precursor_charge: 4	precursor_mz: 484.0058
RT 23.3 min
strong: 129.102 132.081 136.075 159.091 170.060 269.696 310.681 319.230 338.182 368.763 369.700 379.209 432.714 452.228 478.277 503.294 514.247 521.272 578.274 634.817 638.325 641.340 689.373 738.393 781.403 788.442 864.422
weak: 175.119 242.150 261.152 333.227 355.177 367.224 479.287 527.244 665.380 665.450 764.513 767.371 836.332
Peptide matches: {"WGKPPVIGAYPEGKDYR": "99%"}
Elemental formula: C91H133N23O24
Calculated mass: 1931.9894 Da
Precursor error: +2.4 ppm
Measured neutral mass: 1931.994 Da
Order not fixed by the main ion series: W1-K3, P4-V6, G8-A9, G13-D15
Identified fragments: {"175.119": "y1+", "338.182": "y2+", "638.325": "y5+", "767.371": "y6+", "864.422": "y7+", "432.714": "y7++", "514.247": "y8++", "578.274": "y10++", "634.817": "y11++", "781.403": "y14++", "521.272": "y14+++", "665.380": "b6+", "355.177": "b3-NH3+", "452.228": "b4-NH3+", "242.150": "internal IGA", "527.244": "internal PEGKD", "136.075": "imm. Y", "159.091": "imm. W"}
Probably mixed in: ARKPIVVWNITR, 3+, precursor 484.97. Ions: y4+ 503.294, b6+ 665.450, y5+ 689.373, b7+ 764.513, y6+ 788.442

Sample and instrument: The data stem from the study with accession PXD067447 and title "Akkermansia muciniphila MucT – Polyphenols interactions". The biological material was derived from Akkermansia muciniphila ATCC BAA-835. Sample conditions: strain: MucT (ATCC BAA-835); material: cells; medium: basal medium; treatment: vehicle control; time: 21 h. The protease used was trypsin. How were the spectra acquired? On Orbitrap Exploris 480, using HCD.